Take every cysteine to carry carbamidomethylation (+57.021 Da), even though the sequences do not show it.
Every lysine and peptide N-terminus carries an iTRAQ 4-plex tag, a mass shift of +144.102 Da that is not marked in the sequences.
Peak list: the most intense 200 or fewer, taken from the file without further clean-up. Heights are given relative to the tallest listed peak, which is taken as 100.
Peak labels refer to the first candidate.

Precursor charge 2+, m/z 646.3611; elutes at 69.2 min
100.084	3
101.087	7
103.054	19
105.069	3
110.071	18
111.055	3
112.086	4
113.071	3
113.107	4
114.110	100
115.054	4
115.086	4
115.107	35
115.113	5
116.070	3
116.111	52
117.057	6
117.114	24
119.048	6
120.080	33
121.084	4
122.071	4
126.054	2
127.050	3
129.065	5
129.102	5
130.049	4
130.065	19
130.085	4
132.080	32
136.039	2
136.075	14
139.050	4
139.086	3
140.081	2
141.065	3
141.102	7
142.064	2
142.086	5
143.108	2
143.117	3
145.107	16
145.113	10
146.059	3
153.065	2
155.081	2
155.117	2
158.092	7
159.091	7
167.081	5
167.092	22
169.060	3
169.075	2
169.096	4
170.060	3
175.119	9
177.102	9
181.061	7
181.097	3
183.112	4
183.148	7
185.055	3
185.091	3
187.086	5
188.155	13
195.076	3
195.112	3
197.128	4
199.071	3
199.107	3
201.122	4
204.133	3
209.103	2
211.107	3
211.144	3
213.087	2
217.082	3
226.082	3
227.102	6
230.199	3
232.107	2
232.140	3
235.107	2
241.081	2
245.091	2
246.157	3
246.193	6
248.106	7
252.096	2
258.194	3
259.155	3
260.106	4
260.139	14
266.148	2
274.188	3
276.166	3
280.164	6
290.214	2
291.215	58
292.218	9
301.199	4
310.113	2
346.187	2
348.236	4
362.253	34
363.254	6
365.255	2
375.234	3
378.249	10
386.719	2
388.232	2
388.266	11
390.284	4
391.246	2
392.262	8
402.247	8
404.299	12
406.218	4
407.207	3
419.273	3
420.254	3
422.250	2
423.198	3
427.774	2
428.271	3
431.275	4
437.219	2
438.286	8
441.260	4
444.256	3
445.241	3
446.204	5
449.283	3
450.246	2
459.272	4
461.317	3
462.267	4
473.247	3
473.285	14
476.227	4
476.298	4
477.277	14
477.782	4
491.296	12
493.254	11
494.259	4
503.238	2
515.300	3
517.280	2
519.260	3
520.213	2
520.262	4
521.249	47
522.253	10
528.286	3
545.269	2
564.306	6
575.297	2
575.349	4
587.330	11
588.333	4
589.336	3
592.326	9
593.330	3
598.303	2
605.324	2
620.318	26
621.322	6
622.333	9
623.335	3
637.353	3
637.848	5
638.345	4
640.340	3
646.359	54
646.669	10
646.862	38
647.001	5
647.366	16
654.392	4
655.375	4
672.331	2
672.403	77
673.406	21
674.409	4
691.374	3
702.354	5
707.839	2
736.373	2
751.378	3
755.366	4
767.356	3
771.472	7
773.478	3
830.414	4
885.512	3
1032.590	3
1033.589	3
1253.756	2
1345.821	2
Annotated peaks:
ion	m/z
y1 +R	175.119
y3 +IS	375.234
y4 +S	462.267
y5 +L	575.349
y6 +P	672.403
y7 +V	771.472
y8 +N	885.512
y9 +F	1032.590
b1 +D	260.139
b2 +F	407.207
b3 +N	521.249
b4 +V	620.318
y1-NH3	158.092
y4-H2O	444.256
y4-NH3	445.241
y6-H2O	654.392
y6-NH3	655.375
b3-H2O	503.238
a1	232.140
a3	493.254
p-H2O++	637.353
p-NH3++	637.848
p++	646.359
Imm-R-NH3	112.086
Imm-F	120.080
intact tag	145.107
reporter ion	114.110
reporter ion	115.107
reporter ion	115.113
reporter ion	116.111
reporter ion	117.114
Imm-F 13C	121.084
a3 13C	494.259
b3 13C	522.253
b4 13C	621.322
p-NH3++ 13C	638.345
p++ 13C	646.862
p++ 13C2	647.366
y6 13C	673.406
y6 13C2	674.409
y9 13C	1033.589
Possible identities:
1) DFNVPLSISR | 0.99
Mods: only the fixed ones | Elemental formula: C55[13C]3H94N15[15N]O17 | Share of listed intensity explained: 44% | Bonds covered: 8 of 9 | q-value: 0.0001 | Protein: PDZ and LIM domain protein 7 (PDLIM7, Q9NR12) | Protein positions: 23-32 | Measured neutral mass: 1290.708 Da | Order not fixed by the main ion series: I8-S9

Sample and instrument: Sampled organism(s): Homo sapiens. Recorded for this sample: material: brain vessel tissue; groups in itraq mix: control and three intracranial aneurysm subgroups (pooled). Protease for the digest: trypsin. Fragment spectra were generated by HCD and measured on LTQ Orbitrap.